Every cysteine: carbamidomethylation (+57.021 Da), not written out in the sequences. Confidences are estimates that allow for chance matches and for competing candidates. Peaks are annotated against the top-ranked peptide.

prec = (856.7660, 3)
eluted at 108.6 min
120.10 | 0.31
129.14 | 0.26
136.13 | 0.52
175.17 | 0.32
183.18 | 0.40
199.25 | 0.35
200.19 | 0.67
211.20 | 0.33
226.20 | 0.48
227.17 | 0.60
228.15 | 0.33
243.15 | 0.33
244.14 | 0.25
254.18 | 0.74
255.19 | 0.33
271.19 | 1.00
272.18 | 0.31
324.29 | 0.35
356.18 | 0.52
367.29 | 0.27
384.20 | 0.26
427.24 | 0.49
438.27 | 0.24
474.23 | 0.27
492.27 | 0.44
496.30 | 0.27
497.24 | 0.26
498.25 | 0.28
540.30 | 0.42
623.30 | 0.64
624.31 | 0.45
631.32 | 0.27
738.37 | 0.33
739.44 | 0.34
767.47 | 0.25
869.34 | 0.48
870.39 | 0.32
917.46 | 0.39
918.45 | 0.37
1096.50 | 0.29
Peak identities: 136.13 -> immonium Y, 175.17 -> y1, 200.19 -> b2, 243.15 -> a3, 254.18 -> b3-NH3, 271.19 -> b3, 367.29 -> b4-NH3, 384.20 -> b4, 474.23 -> y4-H2O, 492.27 -> y4, 623.30 -> y5, 738.37 -> y6, 739.44 -> b7, 869.34 -> y7, 870.39 -> y7 isotope, 1096.50 -> y9
Suggested sequence: AQALPEEALPEPLLNLMDMPGYR - 0.90
Modifications: none
Molecular formula: C114H182N28O35S2
Precursor error: -0.1 ppm
Bonds covered: 10 of 22
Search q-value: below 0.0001

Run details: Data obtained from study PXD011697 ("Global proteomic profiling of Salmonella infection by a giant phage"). The sample under study is from Salmonella phage SPN3US. The sample: material: cells; medium: M9CA medium with glucose. The digestion used trypsin. Data were collected on Orbitrap Fusion Lumos. MS2 resolution: low (0.5 m/z tolerance).